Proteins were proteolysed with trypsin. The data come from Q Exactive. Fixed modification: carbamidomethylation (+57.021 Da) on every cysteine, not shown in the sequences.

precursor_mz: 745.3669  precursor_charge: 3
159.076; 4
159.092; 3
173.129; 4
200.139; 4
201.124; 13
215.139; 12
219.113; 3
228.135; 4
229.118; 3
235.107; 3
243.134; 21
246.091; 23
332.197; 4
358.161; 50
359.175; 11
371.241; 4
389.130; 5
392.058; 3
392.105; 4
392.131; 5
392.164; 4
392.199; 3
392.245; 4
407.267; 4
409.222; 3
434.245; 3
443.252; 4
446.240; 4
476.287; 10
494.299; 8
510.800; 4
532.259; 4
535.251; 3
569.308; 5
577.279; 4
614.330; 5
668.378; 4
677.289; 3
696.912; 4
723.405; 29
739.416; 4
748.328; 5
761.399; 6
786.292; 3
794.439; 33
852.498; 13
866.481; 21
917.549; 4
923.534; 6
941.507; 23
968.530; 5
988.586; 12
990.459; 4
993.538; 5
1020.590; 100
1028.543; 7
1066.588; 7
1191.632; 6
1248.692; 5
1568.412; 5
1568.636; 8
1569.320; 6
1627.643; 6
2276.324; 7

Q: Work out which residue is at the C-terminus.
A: The residue is lysine (K).

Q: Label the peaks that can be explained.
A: 407.267 is y3 +FIK; 494.299 is y4 +S; 723.405 is y7 +SAA; 794.439 is y8 +A; 941.507 is y9 +F; 1028.543 is y10 +S; 246.091 is b2 +MN; 359.175 is b3 +I; 577.279 is b5 +FA; 761.399 is b7 +LA; 476.287 is y4-H2O; 332.197 is int IFA; 446.240 is int NIFA

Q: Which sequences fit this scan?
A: MNIFALAESDNSFASAASFIK (99%)
Probable second peptide in the scan: IEDIPALANFFLK (2+, m/z 745.92): 243.134 is b2; 358.161 is b3; 668.378 is y5; 739.416 is y6; 852.498 is y7; 923.534 is y8; 1020.590 is y9; 1248.692 is y11